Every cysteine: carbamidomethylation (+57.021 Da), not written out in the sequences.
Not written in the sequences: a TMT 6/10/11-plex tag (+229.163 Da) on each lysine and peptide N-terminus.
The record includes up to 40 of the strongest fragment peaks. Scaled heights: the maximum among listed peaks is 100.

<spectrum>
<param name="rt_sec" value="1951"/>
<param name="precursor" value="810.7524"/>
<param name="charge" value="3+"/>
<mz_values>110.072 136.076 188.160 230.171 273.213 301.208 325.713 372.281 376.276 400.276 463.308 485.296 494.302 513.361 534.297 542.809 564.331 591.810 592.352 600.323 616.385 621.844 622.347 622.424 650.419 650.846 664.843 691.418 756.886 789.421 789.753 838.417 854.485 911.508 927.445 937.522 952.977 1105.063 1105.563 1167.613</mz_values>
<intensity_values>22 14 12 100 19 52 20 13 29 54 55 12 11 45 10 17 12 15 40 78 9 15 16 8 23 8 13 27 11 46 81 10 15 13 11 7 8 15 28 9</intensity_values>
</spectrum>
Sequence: AVIHYRDDETM[Oxidation]YVESK [very strong, 99%]
PTMs: oxidation on M11 | Chemical formula: C101[13C]8H170N24[15N]2O34S | Mass error: +2.1 ppm | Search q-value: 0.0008
Peak annotations:
376.276: y1 +K
463.308: y2 +S
592.352: y3 +E
691.418: y4 +V
854.485: y5 +Y
301.208: b1 +A
400.276: b2 +V
513.361: b3 +I
650.419: b4 +H
325.713: b4++
485.296: b6++ +YR
542.809: b7++ +D
600.323: b8++ +D
664.843: b9++ +E
937.522: y6-CH4SO
1167.613: y8-CH4SO
534.297: b7-NH3++
591.810: b8-NH3++
273.213: a1
372.281: a2
622.424: a4
789.421: precursor-CH4SO+++
110.072: H immonium
136.076: Y immonium
230.171: whole tag
789.753: precursor-CH4SO+++ isotope

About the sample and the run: The sample was sourced from Mus musculus. The sample: strain: C57BL/6 background; material: tibialis anterior muscle; health: mixed: healthy and Duchenne muscular dystrophy models; time: 16 weeks of age; multiplexed genotypes: wild type, mdx, mdx52 (3 mice each); fraction: IEF fraction 69. Digestion enzyme: trypsin. Tandem mass spectra were obtained on Q Exactive by means of HCD fragmentation.